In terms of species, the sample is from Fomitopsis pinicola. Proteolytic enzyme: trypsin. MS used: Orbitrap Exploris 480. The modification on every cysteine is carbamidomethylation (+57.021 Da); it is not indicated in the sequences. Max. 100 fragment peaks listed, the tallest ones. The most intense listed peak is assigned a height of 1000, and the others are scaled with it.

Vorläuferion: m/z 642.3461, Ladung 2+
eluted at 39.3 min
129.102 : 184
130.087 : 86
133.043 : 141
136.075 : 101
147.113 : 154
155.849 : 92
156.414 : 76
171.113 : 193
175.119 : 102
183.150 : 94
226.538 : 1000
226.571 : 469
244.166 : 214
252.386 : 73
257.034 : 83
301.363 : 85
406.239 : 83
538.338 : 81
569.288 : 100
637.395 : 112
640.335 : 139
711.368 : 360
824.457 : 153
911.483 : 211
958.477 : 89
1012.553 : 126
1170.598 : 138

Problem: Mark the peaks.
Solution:
147.113: y1 +K
569.288: y5
640.335: y6 +A
711.368: y7 +A
824.457: y8 +L
911.483: y9 +S
1170.598: y12 +GTT
171.113: b2 +IG
129.102: y1-H2O
130.087: y1-NH3
244.166: a3
136.075: immonium Y

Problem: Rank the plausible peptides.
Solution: IGTTSLAAYSATK (99%)

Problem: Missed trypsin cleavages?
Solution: None.

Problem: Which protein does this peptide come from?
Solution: NAD-binding protein (FOMPIDRAFT_86503, S8FEM8, Fomitopsis schrenkii), residues 150 to 162.

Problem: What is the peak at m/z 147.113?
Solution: The ion y1 accounts for m/z 147.113: the last residue (K), charge 1+.